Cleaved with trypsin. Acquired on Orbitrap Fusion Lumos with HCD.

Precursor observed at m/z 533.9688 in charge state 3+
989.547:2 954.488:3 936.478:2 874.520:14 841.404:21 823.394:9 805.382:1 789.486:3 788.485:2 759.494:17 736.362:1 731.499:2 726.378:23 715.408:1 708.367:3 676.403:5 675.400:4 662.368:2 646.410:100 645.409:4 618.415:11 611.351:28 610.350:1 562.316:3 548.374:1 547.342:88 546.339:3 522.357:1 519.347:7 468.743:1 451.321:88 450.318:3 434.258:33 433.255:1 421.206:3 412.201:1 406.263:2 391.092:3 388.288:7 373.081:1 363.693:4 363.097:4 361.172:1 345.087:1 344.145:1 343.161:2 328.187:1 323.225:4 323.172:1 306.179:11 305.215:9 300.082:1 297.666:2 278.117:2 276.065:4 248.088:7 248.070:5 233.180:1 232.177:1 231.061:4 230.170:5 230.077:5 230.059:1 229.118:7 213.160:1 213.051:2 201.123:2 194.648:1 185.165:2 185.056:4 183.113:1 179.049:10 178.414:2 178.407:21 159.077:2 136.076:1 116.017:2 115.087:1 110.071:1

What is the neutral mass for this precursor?
Applying (m/z − 1.00728) × 3 yields 1598.885 Da.

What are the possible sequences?
(+304.21)-ELVLDN(+0.98)C(+57.02)K(+304.21)
ID confidence: 99%
Competing matches: -

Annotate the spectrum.
185.17 LV-CO internal
201.12 LD-CO internal
213.16 LV internal
229.12 LD internal
231.06 DN(+0.98) internal
248.07 N(+0.98)C(+57.02)-CO internal
276.07 N(+0.98)C(+57.02) internal
297.67 y(2)-NH3 2+
305.22 tag ion
306.18 y(2) 2+
328.19 VLD internal
344.15 LDN(+0.98) internal
363.69 y(3) 2+
391.09 DN(+0.98)C(+57.02) internal
406.26 a(1)
412.20 y(4)-H2O 2+
421.21 y(4) 2+
434.26 b(1)
451.32 y(1)
468.74 y(5)-H2O 2+
519.35 a(2)
547.34 b(2)
611.35 y(2)
618.42 a(3)
646.41 b(3)
708.37 y(3)-H2O
726.38 y(3)
731.50 a(4)
759.49 b(4)
823.39 y(4)-H2O
841.40 y(4)
874.52 b(5)
936.48 y(5)-H2O
954.49 y(5)
989.55 b(6)

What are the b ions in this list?
b1, b2, b3, b4, b5 and b6.

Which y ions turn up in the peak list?
y1, y2, y3, y4 and y5.

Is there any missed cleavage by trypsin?
None were missed.

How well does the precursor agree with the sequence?
The expected m/z is 533.9684, making the error +0.7 ppm.